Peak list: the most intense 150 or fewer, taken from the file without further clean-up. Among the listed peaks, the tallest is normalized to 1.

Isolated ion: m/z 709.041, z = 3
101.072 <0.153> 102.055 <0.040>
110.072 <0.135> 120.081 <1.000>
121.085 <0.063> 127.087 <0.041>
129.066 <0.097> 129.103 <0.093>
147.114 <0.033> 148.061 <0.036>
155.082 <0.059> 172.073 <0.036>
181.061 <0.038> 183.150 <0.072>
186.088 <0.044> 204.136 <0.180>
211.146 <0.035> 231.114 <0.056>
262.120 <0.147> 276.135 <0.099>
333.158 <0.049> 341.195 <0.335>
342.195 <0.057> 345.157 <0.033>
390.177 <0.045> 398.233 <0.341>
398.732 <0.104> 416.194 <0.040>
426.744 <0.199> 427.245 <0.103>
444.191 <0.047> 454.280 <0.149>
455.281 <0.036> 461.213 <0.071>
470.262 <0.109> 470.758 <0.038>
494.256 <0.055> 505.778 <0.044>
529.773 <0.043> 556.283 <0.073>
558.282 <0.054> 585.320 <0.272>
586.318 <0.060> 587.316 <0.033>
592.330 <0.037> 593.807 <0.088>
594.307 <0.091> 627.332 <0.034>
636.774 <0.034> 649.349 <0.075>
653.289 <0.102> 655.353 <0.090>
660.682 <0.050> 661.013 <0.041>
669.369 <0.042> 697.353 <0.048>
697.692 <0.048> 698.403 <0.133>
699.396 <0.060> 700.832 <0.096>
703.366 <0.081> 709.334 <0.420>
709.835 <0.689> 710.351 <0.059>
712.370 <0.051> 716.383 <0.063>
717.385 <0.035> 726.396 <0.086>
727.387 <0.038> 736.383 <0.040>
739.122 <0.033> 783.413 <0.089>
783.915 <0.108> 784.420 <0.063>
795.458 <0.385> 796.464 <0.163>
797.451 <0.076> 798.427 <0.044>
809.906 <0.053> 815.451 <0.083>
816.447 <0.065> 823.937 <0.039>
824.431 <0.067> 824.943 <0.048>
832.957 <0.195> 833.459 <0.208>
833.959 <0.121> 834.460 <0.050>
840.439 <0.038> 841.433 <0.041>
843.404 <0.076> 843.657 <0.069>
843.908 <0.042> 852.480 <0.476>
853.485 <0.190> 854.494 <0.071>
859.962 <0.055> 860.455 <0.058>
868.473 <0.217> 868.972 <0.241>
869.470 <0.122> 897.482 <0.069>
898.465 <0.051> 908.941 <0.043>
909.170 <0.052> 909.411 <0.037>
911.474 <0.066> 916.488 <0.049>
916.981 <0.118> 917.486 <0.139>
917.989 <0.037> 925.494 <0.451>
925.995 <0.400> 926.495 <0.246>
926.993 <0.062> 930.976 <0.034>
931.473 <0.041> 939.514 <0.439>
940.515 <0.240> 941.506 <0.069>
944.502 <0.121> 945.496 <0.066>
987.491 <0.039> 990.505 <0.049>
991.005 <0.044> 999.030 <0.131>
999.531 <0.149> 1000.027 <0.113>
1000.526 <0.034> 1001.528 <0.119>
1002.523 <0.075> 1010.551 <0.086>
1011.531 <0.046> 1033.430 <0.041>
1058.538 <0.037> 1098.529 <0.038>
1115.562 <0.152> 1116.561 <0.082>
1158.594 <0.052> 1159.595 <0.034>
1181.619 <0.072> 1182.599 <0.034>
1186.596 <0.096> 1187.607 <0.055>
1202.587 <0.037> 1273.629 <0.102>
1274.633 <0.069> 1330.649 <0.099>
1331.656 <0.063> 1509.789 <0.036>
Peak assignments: 147.114 y1 +K; 204.136 y2 +G; 341.195 y3 +H; 454.280 y4 +L; 585.320 y5 +M; 698.403 y6 +I; 795.458 y7 +P; 398.233 y7^2; 852.480 y8 +G; 426.744 y8^2; 939.514 y9 +S; 470.262 y9^2; 1010.551 y10 +A; 505.778 y10^2; 1181.619 y12 +GN; 783.413 y15^2 +RVE; 832.957 y16^2 +V; 868.473 y17^2 +A; 925.494 y18^2 +N; 999.030 y19^2 +F; 129.066 b2 +GA; 276.135 b3 +F; 390.177 b4 +N; 461.213 b5 +A; 716.383 b7 +VR; 815.451 b8 +V; 944.502 b9 +E; 1001.528 b10 +G; 1115.562 b11 +N; 558.282 b11^2; 1186.596 b12 +A; 593.807 b12^2; 1273.629 b13 +S; 1330.649 b14 +G; 129.103 y1-18; 823.937 y16-18^2; 824.431 y16-17^2; 859.962 y17-17^2; 916.488 y18-18^2; 916.981 y18-17^2; 990.505 y19-17^2; 444.191 b5-17; 797.451 b8-18; 798.427 b8-17; 1098.529 b11-17; 101.072 a2; 703.366 precursor-17^3; 127.087 int. GP-28; 155.082 int. GP; 172.073 int. GN; 183.150 int. PI-28; 186.088 int. NA; 211.146 int. PI; 262.120 int. FN; 333.158 int. AFN; 592.330 int. PIMLH; 649.349 int. PIMLHG; 102.055 immonium E; 110.072 immonium H; 120.081 immonium F; 121.085 immonium F isotope; 342.195 y3 isotope; 398.732 y7^2 isotope; 427.245 y8^2 isotope; 455.281 y4 isotope; 586.318 y5 isotope; 594.307 b12^2 isotope; 717.385 b7 isotope; 783.915 y15^2 isotope; 784.420 y15^2 2nd isotope; 796.464 y7 isotope; 816.447 b8 isotope; 833.459 y16^2 isotope; 833.959 y16^2 2nd isotope; 834.460 y16^2 3rd isotope; 853.485 y8 isotope; 854.494 y8 2nd isotope; 868.972 y17^2 isotope; 869.470 y17^2 2nd isotope; 917.486 y18-17^2 isotope; 917.989 y18-17^2 2nd isotope; 925.995 y18^2 isotope; 926.495 y18^2 2nd isotope; 926.993 y18^2 3rd isotope; 940.515 y9 isotope; 991.005 y19-17^2 isotope; 999.531 y19^2 isotope; 1000.027 y19^2 2nd isotope; 1000.526 y19^2 3rd isotope; 1002.523 b10 isotope; 1116.561 b11 isotope; 1187.607 b12 isotope; 1274.633 b13 isotope; 1331.656 b14 isotope
Peptide call: GAFNAVRVEGNASGPIMLHGK
Confidence: 99%
Explained intensity: 76%; Bond coverage: 19 of 20; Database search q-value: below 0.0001; Protein match: Homoserine dehydrogenase (C3Y92_13275, A0A4P6HM87); Protein positions: 285-305; Measured neutral mass: 2124.101 Da

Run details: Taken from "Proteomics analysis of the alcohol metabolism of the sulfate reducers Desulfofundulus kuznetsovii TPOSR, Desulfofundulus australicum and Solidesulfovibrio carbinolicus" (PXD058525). Conditions of this sample: material: cells; genotype: wild type; treatment: electron donor: ethanol; dose: 20 mM; medium: sulfate basal medium with cobalt and vitamin B12; time: mid-exponential phase. The digest was prepared with trypsin. Spectra from Orbitrap Exploris 480, fragmentation method HCD.